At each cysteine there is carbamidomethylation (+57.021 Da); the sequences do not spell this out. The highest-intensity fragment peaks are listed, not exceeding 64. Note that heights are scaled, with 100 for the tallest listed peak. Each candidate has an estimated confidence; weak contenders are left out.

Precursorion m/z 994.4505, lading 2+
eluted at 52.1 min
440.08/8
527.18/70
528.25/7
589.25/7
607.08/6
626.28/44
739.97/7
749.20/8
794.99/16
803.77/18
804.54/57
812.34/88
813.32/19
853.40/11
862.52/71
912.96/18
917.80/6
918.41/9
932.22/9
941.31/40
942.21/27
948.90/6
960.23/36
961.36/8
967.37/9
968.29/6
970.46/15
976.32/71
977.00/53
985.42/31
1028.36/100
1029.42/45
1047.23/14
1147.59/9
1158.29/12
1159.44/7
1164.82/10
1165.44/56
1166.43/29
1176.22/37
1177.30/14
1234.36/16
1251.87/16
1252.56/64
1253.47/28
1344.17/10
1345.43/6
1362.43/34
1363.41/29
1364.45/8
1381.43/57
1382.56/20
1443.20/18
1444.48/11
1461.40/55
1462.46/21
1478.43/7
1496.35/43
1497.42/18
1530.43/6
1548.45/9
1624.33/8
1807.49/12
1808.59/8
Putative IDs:
1) YTVQDESHSEWVSCVR[Label:13C(6)] (confidence 99%)
Modified residues: a heavy SILAC label on R16 | Chemical formula: C78[13C]6H124N24O30S | Precursor error: +1.4 ppm | Matched intensity: 78% | Backbone bonds with an ion: 13 of 15 | Organism: Mus musculus
Peaks accounted for:
y3: 440.08
y4: 527.18
y5: 626.28
y6: 812.34
y7: 941.31
y8: 1028.36
y9: 1165.44
y10: 1252.56
y11: 1381.43
y12: 1496.35
y12 2+: 749.20
y14 2+: 862.52
y15 2+: 912.96
b5: 607.08
b8: 960.23
b9: 1047.23
b10: 1176.22
b11: 1362.43
b12: 1461.40
b13: 1548.45
b15: 1807.49
y10-H2O: 1234.36
y12-H2O: 1478.43
y12-H2O 2+: 739.97
y13-H2O 2+: 803.77
y14-H2O 2+: 853.40
b5-H2O: 589.25
b10-H2O: 1158.29
b11-NH3: 1345.43
b12-NH3: 1444.48
b13-H2O: 1530.43
a8: 932.22
p-H2O 2+: 985.42
y4 isotope: 528.25
y6 isotope: 813.32
b8 isotope: 961.36
y8 isotope: 1029.42
y9 isotope: 1166.43
b10 isotope: 1177.30
y10 isotope: 1253.47
b11 isotope: 1363.41
y11 isotope: 1382.56
b12 isotope: 1462.46
y12 isotope: 1497.42
b15 isotope: 1808.59

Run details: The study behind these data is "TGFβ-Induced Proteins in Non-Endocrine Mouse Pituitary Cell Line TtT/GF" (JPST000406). The sample originates from Mus musculus. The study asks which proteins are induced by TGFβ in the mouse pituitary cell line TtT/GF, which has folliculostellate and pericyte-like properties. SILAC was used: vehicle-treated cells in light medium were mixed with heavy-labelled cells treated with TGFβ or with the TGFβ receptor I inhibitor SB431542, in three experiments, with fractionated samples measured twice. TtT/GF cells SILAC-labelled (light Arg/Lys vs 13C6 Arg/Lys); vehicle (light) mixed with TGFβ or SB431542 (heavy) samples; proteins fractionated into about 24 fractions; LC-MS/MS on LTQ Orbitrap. Digestion: trypsin. Which instrument? LTQ Orbitrap. Fragments were measured at unit resolution, so match them within 0.5 m/z.